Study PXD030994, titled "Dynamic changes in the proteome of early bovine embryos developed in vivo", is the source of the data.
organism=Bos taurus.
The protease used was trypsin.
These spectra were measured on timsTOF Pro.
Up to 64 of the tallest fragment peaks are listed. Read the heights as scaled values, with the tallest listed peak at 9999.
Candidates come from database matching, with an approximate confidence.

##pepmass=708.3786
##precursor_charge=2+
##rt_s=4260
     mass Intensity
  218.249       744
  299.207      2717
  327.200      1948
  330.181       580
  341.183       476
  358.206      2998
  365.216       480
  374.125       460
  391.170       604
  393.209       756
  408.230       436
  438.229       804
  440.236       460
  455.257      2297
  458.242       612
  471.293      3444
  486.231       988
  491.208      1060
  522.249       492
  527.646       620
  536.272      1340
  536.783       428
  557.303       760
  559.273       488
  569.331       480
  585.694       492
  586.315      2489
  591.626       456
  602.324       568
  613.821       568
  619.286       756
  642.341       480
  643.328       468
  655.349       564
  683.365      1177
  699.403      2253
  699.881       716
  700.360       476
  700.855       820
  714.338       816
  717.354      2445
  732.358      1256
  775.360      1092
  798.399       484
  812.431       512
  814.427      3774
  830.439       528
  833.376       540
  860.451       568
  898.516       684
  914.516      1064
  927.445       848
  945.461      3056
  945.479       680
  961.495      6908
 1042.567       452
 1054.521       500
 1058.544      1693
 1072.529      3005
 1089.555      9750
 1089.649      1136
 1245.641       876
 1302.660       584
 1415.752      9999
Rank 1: LGGVQFDIDLPNK (99%)
PTMs: none
Chemical formula: C64H102N16O20
Calculated monoisotopic mass: 1414.7456 Da
Share of listed intensity explained: 72%
Cleavages seen: 9 of 12
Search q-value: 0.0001
Residues the ladder does not order: G3-V4, P11-K13
Marked peaks:
  358.21 y3
  471.29 y4
  586.32 y5
  699.40 y6
  814.43 y7
  961.50 y8
  1089.56 y9
  1245.64 y11
  1302.66 y12
  327.20 b4
  455.26 b5
  602.32 b6
  717.35 b7
  830.44 b8
  945.46 b9
  1058.54 b10
  341.18 y3-NH3
  1072.53 y9-NH3
  536.27 y9-H2O++
  438.23 b5-NH3
  812.43 b8-H2O
  927.45 b9-H2O
  299.21 a4
  1415.75 precursor
  491.21 int. FDID